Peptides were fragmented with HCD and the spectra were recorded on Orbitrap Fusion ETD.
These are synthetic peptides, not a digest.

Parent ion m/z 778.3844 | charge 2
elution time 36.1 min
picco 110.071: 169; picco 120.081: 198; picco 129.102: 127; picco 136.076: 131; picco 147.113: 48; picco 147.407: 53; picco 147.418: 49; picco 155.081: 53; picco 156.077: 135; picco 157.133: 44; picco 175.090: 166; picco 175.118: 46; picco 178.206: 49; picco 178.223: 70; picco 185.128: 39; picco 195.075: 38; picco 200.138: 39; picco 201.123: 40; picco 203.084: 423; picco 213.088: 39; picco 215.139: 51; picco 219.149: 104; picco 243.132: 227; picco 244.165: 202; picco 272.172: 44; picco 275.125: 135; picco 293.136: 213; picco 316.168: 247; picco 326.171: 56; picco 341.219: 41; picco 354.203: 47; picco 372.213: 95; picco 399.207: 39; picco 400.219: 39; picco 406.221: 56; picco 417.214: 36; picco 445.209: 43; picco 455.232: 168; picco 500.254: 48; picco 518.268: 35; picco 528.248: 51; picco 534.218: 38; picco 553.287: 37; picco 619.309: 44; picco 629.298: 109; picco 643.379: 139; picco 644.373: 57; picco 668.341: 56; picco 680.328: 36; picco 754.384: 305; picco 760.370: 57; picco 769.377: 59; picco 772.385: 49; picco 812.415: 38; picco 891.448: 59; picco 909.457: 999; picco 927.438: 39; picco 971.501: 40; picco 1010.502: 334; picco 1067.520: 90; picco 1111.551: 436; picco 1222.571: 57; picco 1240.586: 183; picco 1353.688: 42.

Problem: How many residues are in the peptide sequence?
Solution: 14 amino acid residues.

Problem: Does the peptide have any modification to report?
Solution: Negative.

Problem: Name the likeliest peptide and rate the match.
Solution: MALETTPTSAFLHH
Probability correct: 0.99
Other candidates: none

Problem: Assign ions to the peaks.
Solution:
156.077	y1
293.136	y2
406.221	y3
553.287	y4
909.457	y8
455.232	y8++
1010.502	y9
1111.551	y10
1240.586	y11
1353.688	y12
203.084	b2
316.168	b3
445.209	b4
275.125	y2-H2O
891.448	y8-H2O
668.341	y12-H2O++
528.248	b5-H2O
629.298	b6-H2O
175.090	a2
417.214	a4
769.377	parent-H2O++
157.133	internal-AL-CO
185.128	internal-AL
215.139	internal-LE-CO
243.132	internal-LE
110.071	Imm-H
120.081	Imm-F

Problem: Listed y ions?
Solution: y1, y2, y3, y4, y8, y9, y10, y11 and y12.